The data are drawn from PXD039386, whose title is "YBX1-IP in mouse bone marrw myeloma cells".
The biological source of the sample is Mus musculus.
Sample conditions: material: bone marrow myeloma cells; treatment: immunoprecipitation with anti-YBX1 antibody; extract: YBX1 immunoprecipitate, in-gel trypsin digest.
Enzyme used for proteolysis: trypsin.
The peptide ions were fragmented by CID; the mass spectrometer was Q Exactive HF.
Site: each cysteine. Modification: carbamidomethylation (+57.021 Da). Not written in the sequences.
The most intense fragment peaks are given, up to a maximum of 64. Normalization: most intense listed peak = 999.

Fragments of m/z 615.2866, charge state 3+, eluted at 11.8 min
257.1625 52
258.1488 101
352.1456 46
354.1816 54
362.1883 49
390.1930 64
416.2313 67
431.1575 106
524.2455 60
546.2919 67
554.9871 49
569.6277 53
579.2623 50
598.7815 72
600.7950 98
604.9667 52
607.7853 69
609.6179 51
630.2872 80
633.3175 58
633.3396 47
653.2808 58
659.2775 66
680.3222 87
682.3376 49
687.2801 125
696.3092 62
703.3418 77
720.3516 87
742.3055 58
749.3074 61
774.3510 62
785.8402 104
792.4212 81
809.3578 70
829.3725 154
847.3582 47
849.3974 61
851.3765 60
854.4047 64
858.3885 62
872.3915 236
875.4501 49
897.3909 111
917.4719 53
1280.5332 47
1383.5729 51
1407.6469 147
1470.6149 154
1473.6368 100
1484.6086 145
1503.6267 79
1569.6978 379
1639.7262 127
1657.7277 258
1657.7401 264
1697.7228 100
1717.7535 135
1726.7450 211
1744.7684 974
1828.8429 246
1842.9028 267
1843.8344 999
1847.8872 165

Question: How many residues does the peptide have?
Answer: Residues: 15.

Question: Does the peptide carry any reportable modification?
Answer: Negative.

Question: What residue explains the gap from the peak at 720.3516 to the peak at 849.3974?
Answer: The residue mass of glutamate (E) is 129.0426, which matches the gap of 129.0458.

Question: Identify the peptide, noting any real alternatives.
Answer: VSSYKDWEESKDDQK
Confidence: 99%
Could also be: none found

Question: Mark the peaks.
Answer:
m/z 257.16: y2-18
m/z 258.15: y2-17
m/z 390.19: y3
m/z 431.16: internal DWE
m/z 609.62: prec-17^3
m/z 633.32: y5
m/z 680.32: b6
m/z 720.35: y6
m/z 785.84: y12^2
m/z 829.37: y13^2
m/z 849.40: y7
m/z 1407.65: y11
m/z 1569.70: b13
m/z 1639.73: y13-18
m/z 1657.74: y13
m/z 1697.72: b14
m/z 1726.75: y14-18
m/z 1744.77: y14
m/z 1843.83: prec

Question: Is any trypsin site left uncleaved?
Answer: Missed cleavages: 2; C-terminal to K5 and K11.